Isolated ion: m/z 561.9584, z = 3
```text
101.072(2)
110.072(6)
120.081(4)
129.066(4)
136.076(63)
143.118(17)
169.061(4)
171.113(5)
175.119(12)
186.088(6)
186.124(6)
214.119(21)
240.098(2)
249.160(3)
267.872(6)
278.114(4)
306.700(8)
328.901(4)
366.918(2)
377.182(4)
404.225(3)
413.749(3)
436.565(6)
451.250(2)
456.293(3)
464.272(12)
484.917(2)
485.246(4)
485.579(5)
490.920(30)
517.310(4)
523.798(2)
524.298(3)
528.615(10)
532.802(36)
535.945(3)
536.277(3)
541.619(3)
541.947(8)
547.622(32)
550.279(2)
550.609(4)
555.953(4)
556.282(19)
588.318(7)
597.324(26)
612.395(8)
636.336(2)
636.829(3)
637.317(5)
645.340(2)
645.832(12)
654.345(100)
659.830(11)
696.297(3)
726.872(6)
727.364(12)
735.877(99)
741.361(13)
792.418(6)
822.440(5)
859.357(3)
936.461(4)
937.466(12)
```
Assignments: 110.072 [imm H], 136.076 [imm Y], 175.119 [y(1)], 186.124 [a(2)], 214.119 [b(2)], 278.114 [internal YN], 306.700 [y(5)²⁺], 377.182 [b(3)], 413.749 [y(7)²⁺], 436.565 [y(11)³⁺], 456.293 [y(4)], 464.272 [y(8)²⁺], 490.920 [y(12)³⁺], 523.798 [y(9)-H2O²⁺], 524.298 [y(9)-H2O²⁺ iso1], 528.615 [y(13)³⁺], 532.802 [y(9)²⁺], 555.953 [p-H2O³⁺], 556.282 [p-NH3³⁺], 588.318 [y(10)-H2O²⁺], 597.324 [y(10)²⁺], 612.395 [y(5)], 645.340 [y(11)-H2O²⁺], 645.832 [y(11)-NH3²⁺], 654.345 [y(11)²⁺], 726.872 [y(12)-H2O²⁺], 727.364 [y(12)-NH3²⁺], 735.877 [y(12)²⁺], 792.418 [y(13)²⁺]
Potential peptides: {"(+43.01)-GLYNEHTVDRAPLR": "very high, 99%"}
Elemental formula: C72H114N24O23
Theoretical neutral mass: 1682.8489 Da
Precursor mass error: +2.7 ppm
Matched intensity: 73%
Cleavages seen: 10 of 13
Protein: RNA demethylase ALKBH5 (ALKBH5, Q6P6C2)
Protein positions: 117-130
Neutral mass: 1682.853 Da

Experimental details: The sample comes from Homo sapiens. Proteins were cut into peptides with trypsin. Fragmentation type: HCD.